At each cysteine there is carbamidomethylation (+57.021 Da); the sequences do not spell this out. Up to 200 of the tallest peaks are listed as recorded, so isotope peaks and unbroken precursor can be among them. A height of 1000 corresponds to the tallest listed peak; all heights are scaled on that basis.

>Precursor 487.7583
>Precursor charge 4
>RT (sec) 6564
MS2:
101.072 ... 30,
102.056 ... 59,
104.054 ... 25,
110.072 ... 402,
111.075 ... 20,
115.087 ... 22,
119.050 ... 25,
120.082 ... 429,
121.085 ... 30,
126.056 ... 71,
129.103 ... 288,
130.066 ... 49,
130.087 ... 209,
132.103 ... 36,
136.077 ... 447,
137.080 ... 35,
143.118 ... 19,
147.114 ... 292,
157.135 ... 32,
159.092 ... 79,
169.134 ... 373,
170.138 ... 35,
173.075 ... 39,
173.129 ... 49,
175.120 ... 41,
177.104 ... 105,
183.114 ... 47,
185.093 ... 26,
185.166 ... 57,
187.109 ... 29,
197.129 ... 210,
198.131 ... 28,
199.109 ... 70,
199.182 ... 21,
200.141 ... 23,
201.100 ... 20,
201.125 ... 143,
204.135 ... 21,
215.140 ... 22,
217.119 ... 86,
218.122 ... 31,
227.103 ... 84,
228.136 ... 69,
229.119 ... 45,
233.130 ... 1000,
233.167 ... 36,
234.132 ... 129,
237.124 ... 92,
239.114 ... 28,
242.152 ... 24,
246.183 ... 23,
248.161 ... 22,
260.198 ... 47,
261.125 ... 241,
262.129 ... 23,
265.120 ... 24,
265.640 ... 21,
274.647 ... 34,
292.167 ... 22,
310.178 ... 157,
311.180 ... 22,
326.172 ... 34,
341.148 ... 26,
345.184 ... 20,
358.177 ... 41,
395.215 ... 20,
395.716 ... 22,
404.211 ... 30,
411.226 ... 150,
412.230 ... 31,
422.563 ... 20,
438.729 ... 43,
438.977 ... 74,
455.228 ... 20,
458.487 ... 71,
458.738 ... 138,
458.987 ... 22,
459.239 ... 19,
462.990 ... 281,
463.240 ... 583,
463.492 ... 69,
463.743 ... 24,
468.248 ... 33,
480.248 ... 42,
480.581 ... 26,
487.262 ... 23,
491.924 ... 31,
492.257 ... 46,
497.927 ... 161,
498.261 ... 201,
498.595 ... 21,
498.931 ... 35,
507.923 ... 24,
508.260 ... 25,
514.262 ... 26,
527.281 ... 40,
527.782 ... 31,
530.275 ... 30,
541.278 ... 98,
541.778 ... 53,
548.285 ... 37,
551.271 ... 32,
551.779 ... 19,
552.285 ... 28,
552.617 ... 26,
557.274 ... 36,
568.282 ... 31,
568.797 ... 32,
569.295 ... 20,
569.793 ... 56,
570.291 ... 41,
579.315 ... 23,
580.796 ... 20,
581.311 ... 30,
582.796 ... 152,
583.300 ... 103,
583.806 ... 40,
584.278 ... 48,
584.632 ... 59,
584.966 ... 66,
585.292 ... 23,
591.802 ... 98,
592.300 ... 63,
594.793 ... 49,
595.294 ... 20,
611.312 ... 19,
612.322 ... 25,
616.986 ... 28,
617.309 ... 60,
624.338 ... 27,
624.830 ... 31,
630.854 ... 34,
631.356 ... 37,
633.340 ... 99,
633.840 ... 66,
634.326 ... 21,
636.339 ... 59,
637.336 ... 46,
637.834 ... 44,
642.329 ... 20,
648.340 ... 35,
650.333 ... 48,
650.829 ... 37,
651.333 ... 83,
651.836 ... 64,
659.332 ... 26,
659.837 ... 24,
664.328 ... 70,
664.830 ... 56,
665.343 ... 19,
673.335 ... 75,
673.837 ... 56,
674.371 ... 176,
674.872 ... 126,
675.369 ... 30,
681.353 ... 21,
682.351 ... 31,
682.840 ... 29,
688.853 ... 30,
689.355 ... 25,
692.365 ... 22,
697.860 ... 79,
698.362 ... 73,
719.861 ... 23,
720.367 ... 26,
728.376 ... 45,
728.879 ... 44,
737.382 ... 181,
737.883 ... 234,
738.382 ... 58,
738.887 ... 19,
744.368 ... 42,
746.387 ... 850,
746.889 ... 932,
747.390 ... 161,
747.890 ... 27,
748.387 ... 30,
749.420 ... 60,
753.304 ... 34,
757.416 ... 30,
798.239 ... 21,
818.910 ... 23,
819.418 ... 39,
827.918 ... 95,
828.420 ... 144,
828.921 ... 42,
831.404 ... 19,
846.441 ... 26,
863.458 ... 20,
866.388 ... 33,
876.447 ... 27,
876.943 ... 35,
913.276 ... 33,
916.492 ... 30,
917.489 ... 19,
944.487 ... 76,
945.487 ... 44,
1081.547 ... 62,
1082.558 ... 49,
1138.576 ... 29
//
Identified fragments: 147.114 = y1, 310.178 = y2, 411.226 = y3, 548.285 = y4, 274.647 = y4²⁺, 633.340 = y10²⁺, 422.563 = y10³⁺, 697.860 = y11²⁺, 746.387 = y12²⁺, 497.927 = y12³⁺, 827.918 = y13²⁺, 552.285 = y13³⁺, 876.447 = y14²⁺, 584.632 = y14³⁺, 438.729 = y14⁴⁺, 616.986 = y15³⁺, 462.990 = y15⁴⁺, 197.129 = b2, 129.103 = y1-H2O, 130.087 = y1-NH3, 292.167 = y2-H2O, 530.275 = y4-H2O, 265.640 = y4-H2O²⁺, 624.338 = y10-H2O²⁺, 624.830 = y10-NH3²⁺, 688.853 = y11-H2O²⁺, 737.382 = y12-H2O²⁺, 818.910 = y13-H2O²⁺, 591.802 = b10-H2O²⁺, 169.134 = a2, 326.172 = PEV internal, 358.177 = PPY internal, 455.228 = PPYP internal, 584.278 = PPYPE internal, 744.368 = PEVFRD internal, 102.056 = imm E, 110.072 = imm H, 120.082 = imm F, 136.077 = imm Y, 111.075 = imm H iso1, 121.085 = imm F iso1, 137.080 = imm Y iso1, 170.138 = a2 iso1, 198.131 = b2 iso1, 311.180 = y2 iso1, 412.230 = y3 iso1, 438.977 = y14⁴⁺ iso1, 463.240 = y15⁴⁺ iso1, 463.492 = y15⁴⁺ iso2, 463.743 = y15⁴⁺ iso3, 498.261 = y12³⁺ iso1, 498.595 = y12³⁺ iso2, 498.931 = y12³⁺ iso3, 552.617 = y13³⁺ iso1, 584.966 = y14³⁺ iso1, 592.300 = b10-H2O²⁺ iso1, 633.840 = y10²⁺ iso1, 689.355 = y11-H2O²⁺ iso1, 698.362 = y11²⁺ iso1, 737.883 = y12-H2O²⁺ iso1, 738.382 = y12-H2O²⁺ iso2, 738.887 = y12-H2O²⁺ iso3, 746.889 = y12²⁺ iso1, 747.390 = y12²⁺ iso2, 747.890 = y12²⁺ iso3, 819.418 = y13-H2O²⁺ iso1, 828.420 = y13²⁺ iso1, 828.921 = y13²⁺ iso2, 876.943 = y14²⁺ iso1
Peptide: VPPYPEVFRDSLHTYK
Estimated confidence: high, 99%
Mods: none
Molecular formula: C92H134N22O25
Monoisotopic mass: 1946.9890 Da
Protein match: Pleckstrin homology domain-containing family A member 6 (PLEKHA6, Q9Y2H5)
Taxon: Homo sapiens
Precursor neutral mass: 1947.004 Da

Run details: Sample species: Homo sapiens. Sample details: method: Q Exactive, LC-MS/MS. enzyme=trypsin. Fragment ions were generated by HCD.